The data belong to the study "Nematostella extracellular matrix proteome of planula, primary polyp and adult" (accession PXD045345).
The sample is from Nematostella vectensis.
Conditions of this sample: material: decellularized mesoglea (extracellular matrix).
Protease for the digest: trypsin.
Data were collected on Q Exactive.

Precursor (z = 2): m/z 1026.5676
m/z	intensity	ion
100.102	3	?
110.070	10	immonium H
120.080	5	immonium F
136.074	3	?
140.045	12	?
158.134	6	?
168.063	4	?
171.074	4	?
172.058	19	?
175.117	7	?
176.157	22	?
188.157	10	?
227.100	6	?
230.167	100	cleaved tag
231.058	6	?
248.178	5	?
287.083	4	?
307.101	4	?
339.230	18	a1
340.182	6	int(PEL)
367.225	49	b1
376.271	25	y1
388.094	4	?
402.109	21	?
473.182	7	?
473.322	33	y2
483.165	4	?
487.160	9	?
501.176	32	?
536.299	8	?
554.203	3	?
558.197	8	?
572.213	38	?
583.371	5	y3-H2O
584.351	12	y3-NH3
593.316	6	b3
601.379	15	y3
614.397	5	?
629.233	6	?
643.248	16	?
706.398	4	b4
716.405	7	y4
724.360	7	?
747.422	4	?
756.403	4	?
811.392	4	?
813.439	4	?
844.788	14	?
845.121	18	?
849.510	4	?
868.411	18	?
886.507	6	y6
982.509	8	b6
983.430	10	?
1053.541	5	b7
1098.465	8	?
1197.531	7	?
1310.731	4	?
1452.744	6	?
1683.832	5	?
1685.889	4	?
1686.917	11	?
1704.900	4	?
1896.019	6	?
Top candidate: (tmt)-HPELFEALGIDQPK(tmt)
Assignment confidence: 90%
Modified residues: a TMT 6/10/11-plex tag on the N-terminus and a TMT 6/10/11-plex tag on K14
Elemental formula: C89[13C]8H152N20[15N]2O26
Share of listed intensity explained: 43%
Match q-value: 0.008
Source protein: 26S proteasome regulatory subunit 8 (NEMVEDRAFT_v1g196829, A7RGH4)
Protein positions: 163-176
Protein's organism: Nematostella vectensis
Observed mass: 2051.121 Da
Residues whose order the peaks leave open: P2-E3, F5-E6, G9-I10